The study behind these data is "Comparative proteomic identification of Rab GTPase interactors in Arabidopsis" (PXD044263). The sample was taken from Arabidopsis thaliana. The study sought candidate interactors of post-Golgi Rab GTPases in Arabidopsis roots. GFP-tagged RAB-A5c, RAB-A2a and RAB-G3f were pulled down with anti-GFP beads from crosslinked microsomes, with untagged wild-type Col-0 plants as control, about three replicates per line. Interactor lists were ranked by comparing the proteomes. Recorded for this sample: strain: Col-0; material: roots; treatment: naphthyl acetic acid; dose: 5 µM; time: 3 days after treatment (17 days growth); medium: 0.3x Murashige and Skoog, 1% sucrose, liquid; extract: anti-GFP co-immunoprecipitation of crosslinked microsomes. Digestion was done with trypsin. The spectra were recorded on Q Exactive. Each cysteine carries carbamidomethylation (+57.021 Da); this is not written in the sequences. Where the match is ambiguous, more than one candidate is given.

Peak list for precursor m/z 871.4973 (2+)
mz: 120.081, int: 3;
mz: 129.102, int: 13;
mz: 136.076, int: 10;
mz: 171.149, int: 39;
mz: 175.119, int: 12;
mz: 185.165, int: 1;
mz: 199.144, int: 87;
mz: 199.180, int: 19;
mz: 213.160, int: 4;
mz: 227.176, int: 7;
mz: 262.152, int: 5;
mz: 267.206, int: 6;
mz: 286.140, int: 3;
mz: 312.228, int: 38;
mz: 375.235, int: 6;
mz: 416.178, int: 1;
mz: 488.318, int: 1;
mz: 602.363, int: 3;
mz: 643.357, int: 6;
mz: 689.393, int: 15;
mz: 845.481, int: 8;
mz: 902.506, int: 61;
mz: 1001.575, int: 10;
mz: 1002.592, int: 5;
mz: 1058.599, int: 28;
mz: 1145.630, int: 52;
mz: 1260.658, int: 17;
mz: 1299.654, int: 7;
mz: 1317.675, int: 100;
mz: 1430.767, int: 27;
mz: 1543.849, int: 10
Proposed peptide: VVLIGDSGVGK(+27.99)SNLLSR - high
Modified residues: formylation on K11 | Formula: C75H132N22O25 | Monoisotopic mass: 1740.9734 Da | Precursor mass error: +3.8 ppm | Bond coverage: 15 of 16 | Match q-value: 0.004
Fragment annotation:
171.149 a2
175.119 y1
185.165 int. VL-CO
199.144 b2
199.180 int. LI-CO
213.160 int. VL
227.176 int. LI
262.152 y2
286.140 int. IGD
312.228 b3
375.235 y3
488.318 y4
602.363 y5
689.393 y6
845.481 y7
902.506 y8
1001.575 y9
1058.599 y10
1145.630 y11
1260.658 y12
1299.654 y13-H2O
1317.675 y13
1430.767 y14
1543.849 y15